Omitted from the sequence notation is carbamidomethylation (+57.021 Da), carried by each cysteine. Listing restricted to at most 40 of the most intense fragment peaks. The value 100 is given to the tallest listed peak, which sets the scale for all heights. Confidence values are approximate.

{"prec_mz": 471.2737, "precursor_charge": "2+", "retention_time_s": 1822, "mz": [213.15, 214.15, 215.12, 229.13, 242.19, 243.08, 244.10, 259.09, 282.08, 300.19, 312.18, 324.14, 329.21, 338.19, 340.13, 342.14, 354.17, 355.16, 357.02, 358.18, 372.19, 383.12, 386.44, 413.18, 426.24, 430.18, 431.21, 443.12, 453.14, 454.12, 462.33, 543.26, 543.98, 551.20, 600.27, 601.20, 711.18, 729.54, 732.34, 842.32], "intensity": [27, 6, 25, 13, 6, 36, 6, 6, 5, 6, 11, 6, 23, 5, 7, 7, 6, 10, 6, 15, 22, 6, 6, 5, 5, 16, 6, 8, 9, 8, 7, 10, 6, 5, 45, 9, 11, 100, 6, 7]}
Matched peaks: y3 +PGR = 329.21; y4 +T = 430.18; y5 +L = 543.26; y6 +G = 600.27; y7 +E = 729.54; y8 +L = 842.32; b2 +VL = 213.15; b3 +E = 342.14; y2-NH3 = 215.12; y3-NH3 = 312.18; y4-NH3 = 413.18; b3-H2O = 324.14; parent-H2O^2 = 462.33; y4 iso1 = 431.21; y6 iso1 = 601.20
Possible identities:
- VLEGLTPGR [99%]
Modifications: none | Elemental formula: C41H72N12O13 | Calculated mass: 940.5342 Da | Precursor error: -1.4 ppm | Share of listed intensity explained: 57% | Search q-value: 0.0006 | Observed mass: 940.533 Da | Stretches of unproven order: P7-R9

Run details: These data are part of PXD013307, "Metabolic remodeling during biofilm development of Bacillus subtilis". Origin (species): Bacillus subtilis subsp. subtilis NCIB 3610 = ATCC 6051 = DSM 10. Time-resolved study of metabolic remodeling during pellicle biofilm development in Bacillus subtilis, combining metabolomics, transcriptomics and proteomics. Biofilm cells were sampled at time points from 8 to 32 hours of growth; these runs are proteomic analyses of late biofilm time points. Conditions of this sample: strain: NCIB 3610; material: pellicle biofilm cells; time: 32 h. Protein cleavage by trypsin. The method of fragmentation was HCD. Low-resolution MS/MS; allow 0.5 m/z on fragment masses.